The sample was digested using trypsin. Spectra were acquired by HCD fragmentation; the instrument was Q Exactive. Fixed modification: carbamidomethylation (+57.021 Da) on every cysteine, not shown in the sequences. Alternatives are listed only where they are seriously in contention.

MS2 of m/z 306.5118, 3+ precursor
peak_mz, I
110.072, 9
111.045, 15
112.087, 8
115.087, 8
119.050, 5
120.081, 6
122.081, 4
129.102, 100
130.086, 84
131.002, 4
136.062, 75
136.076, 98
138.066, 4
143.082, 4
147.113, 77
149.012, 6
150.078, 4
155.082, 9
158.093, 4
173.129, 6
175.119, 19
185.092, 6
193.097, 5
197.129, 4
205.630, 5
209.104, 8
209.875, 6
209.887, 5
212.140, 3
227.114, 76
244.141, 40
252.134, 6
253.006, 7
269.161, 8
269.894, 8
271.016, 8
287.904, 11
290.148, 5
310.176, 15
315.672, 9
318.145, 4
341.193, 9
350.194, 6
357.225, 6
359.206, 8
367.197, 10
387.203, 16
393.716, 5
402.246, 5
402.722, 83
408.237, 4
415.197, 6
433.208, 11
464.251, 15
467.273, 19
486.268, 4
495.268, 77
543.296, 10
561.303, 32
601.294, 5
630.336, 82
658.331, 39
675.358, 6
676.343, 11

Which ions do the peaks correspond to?
129.102,y1-H2O
136.076,imm. Y
130.086,y1-NH3
402.722,y7 2+
147.113,y1
561.303,y5
310.176,y2
464.251,y4
367.197,y3
341.193,internal-SRP
359.206,y6 2+
112.087,imm. R-NH3
415.197,internal-PPGY
173.129,a2
252.134,internal-PPG
357.225,b3
393.716,y7-H2O 2+
318.145,internal-PGY
408.237,internal-RPPG

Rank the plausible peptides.
LSRPPGYK
Estimated confidence: 99%
Next best: none